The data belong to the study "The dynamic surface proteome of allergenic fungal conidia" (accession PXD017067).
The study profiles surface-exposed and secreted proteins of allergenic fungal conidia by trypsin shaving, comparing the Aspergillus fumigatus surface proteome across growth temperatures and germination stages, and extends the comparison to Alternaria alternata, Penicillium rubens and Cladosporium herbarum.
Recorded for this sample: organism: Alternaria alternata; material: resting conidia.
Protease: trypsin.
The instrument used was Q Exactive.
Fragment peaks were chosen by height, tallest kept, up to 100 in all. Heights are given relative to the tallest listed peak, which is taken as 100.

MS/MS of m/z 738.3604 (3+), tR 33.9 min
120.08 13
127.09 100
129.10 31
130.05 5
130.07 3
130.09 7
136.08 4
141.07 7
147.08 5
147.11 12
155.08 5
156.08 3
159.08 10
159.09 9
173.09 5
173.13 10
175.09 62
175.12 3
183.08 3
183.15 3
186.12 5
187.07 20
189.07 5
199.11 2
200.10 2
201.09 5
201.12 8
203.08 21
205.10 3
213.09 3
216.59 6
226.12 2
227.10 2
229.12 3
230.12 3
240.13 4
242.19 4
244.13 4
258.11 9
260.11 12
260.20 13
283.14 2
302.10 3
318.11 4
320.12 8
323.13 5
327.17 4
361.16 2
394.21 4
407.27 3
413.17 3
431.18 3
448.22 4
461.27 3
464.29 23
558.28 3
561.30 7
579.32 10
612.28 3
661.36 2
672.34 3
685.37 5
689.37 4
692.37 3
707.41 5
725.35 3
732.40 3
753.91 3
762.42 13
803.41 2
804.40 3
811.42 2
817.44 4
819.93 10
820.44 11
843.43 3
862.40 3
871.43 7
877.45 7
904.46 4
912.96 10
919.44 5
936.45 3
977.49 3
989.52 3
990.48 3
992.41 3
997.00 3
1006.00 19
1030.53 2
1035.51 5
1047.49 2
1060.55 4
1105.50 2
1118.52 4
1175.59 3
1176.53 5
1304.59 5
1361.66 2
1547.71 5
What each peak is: y1 +K at 147.11, y2 +L at 260.20, y3 +F at 407.27, y4 +G at 464.29, y5 +D at 579.32, y6 +K at 707.41, y13++ at 762.42, y14++ +D at 819.93, y15++ +D at 877.45, y16++ +A at 912.96, y17++ +E at 977.49, y18++ +G at 1006.00, b2 +AM at 203.08, b3 +G at 260.11, y1-H2O at 129.10, y1-NH3 at 130.09, y2-H2O at 242.19, y5-H2O at 561.30, y13-NH3++ at 753.91, y14-NH3++ at 811.42, y16-NH3++ at 904.46, y18-H2O++ at 997.00, a2 at 175.09, internal GEA at 258.11, internal ADD at 302.10, internal MGE at 318.11, internal DGF at 320.12, internal KDGF at 448.22, imm(F) at 120.08, y14++ isotope at 820.44
Candidate: AMGEADDSFNRLAQKDGFLK, probability 0.99
PTMs: none; Chemical formula: C95H149N27O32S; Precursor mass error: +0.5 ppm; Explained intensity: 46%; Bond coverage: 12 of 19; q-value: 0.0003; Order not shown by the fragments: A1-M2, S8-Q14